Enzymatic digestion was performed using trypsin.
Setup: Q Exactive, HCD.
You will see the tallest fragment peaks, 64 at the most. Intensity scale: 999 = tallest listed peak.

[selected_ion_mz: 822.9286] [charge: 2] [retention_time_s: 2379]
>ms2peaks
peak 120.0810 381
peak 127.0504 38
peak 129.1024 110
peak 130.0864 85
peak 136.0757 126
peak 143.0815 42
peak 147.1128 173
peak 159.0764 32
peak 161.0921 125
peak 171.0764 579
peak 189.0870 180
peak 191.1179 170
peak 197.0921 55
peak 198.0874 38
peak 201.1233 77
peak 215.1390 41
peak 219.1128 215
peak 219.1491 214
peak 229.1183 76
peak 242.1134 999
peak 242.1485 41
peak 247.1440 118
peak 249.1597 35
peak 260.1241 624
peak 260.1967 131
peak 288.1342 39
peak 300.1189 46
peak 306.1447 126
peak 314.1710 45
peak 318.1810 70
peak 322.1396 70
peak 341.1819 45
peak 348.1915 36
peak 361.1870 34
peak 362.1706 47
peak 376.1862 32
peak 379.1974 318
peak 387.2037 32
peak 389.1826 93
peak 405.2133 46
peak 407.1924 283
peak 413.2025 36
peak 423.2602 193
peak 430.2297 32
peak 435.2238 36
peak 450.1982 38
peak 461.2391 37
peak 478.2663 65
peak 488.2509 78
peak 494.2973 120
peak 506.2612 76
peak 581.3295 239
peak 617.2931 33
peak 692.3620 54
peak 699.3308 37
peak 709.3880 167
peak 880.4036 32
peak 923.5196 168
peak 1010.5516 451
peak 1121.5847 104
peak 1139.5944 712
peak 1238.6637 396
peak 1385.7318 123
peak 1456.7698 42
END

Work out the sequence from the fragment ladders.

At charge 2+, a precursor m/z of 822.9286 gives a neutral mass of 1643.843 Da.

The y-ion series, read from the C-terminus, with a start of 19.018 (water plus a proton):
y1 147.1128: +128.0950 = K
y2 260.1967: +113.0839 = L/I
y3 423.2602: +163.0635 = Y
y4 494.2973: +71.0371 = A
y5 581.3295: +87.0322 = S
y6 709.3880: +128.0585 = Q
y8 923.5196: +214.1316 = perhaps L/I + T (order unknown)
y9 1010.5516: +87.0320 = S
y10 1139.5944: +129.0428 = E
y11 1238.6637: +99.0693 = V
y12 1385.7318: +147.0681 = F
y13 1456.7698: +71.0380 = A
MH+ exceeds the last y ion by 188.08, corresponding to perhaps G + M, or S + T (order unknown)

Take a proton (1.007) as the start and read the b series from the N-terminus:
b2 189.0870: +188.0797 = perhaps G + M, or S + T (order unknown)
b3 260.1241: +71.0371 = A
b4 407.1924: +147.0683 = F
b5 506.2612: +99.0688 = V

These singly charged ions give only part of the sequence: (188.0797 Da)AFVES(214.1316 Da)QSAYLK. Leu and Ile weigh the same, so both are written L.

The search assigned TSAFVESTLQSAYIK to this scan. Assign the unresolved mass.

TS accounts for the 188.0797 gap (calc. 188.080).
TL accounts for the 214.1316 gap (calc. 214.132).
Total: 1643.841 Da calculated, 1643.843 Da from the precursor.

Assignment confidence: confident
Fragment matches: b3-H2O at 242.1134 | y10 at 1139.5944 | b3 at 260.1241 | b2-H2O at 171.0764 | y9 at 1010.5516 | y11 at 1238.6637 | imm. F at 120.0810 | a4 at 379.1974 | b4 at 407.1924 | y5 at 581.3295 | internal AF at 219.1128 | internal FV-CO at 219.1491 | y3 at 423.2602 | b2 at 189.0870 | y1 at 147.1128 | internal AF-CO at 191.1179 | y8 at 923.5196 | y6 at 709.3880 | y2 at 260.1967 | imm. Y at 136.0757 | internal SAF at 306.1447 | a2 at 161.0921 | y12 at 1385.7318 | y4 at 494.2973 | internal FV at 247.1440 | y1-H2O at 129.1024 | y10-H2O at 1121.5847 | b4-H2O at 389.1826 | y1-NH3 at 130.0864 | b5-H2O at 488.2509 | internal VE-CO at 201.1233 | b5 at 506.2612 | internal VE at 229.1183 | internal SAY at 322.1396 | internal AFV at 318.1810 | a5 at 478.2663 | y6-NH3 at 692.3620 | internal SAFV at 405.2133 | y13 at 1456.7698 | internal TL at 215.1390 | internal LQ at 242.1485 | internal SAF-H2O at 288.1342 | internal QSAY at 450.1982 | internal AYI at 348.1915 | internal SAYI at 435.2238 | b6-H2O at 617.2931 | internal FVE at 376.1862 | internal STLQ at 430.2297 | internal SA at 159.0764